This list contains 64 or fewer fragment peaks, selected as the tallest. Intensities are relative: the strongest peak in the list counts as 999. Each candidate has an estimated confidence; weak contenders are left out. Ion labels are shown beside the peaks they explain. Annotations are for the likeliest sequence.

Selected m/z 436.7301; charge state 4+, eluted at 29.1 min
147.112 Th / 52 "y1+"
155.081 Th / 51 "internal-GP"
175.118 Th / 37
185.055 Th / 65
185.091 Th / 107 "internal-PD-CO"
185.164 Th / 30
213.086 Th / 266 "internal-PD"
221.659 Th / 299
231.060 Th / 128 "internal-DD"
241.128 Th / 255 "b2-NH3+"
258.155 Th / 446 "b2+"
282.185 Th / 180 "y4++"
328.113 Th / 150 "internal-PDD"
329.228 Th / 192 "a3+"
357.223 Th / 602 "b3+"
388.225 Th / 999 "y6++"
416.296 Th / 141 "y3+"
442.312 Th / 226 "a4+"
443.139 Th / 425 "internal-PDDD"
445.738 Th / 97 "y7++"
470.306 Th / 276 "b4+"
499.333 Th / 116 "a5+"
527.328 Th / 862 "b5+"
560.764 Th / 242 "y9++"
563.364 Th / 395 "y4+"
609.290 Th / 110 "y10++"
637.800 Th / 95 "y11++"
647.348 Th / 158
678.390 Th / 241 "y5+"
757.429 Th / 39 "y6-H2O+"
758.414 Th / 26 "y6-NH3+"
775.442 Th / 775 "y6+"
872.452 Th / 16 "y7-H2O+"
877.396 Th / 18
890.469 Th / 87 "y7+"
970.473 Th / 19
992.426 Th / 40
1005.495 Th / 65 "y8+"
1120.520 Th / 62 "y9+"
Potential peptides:
- TRVIGPDDDPDFLRK [firm, 99%]
Mass error: -2.2 ppm
Explained intensity: 92%
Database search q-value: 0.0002
From protein: Uncharacterized protein (MSMEG_0976, A0QR40)
Protein positions: 30-44
Protein's organism: Mycolicibacterium smegmatis
Order not fixed by the main ion series: T1-R2, L13-R14

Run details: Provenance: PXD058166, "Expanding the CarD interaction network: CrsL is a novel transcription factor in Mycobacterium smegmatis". The sample analysed here came from Mycolicibacterium smegmatis. For digestion, trypsin was used. The measurements used Orbitrap Fusion Lumos as the mass spectrometer and HCD for fragmentation.